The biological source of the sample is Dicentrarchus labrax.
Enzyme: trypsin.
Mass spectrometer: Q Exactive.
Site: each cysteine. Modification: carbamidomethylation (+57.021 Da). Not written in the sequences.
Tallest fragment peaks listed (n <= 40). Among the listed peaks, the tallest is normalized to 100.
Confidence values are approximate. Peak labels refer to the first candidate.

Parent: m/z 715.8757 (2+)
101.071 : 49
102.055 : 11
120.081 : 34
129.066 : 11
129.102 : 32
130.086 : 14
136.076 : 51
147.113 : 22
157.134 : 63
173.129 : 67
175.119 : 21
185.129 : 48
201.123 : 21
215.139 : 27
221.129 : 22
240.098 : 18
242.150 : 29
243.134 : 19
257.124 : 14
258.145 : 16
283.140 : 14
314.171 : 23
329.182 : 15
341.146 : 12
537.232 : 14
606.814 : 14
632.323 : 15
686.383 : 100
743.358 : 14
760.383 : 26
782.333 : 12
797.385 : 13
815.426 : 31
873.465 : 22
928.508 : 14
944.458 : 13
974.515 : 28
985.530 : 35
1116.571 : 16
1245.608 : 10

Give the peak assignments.
mz,ion
101.071,immonium Q
102.055,immonium E
129.102,y(1)-H2O
130.086,y(1)-NH3
147.113,y(1)
173.129,a(2)
201.123,b(2)
258.145,y(2)-H2O
329.182,b(3)
606.814,y(10)-H2O^2
632.323,y(5)
743.358,y(6)-NH3
760.383,y(6)
873.465,y(7)
974.515,y(8)

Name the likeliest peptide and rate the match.
SLQQTLQQDLEK (prob. 99%)

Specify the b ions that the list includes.
b2 and b3.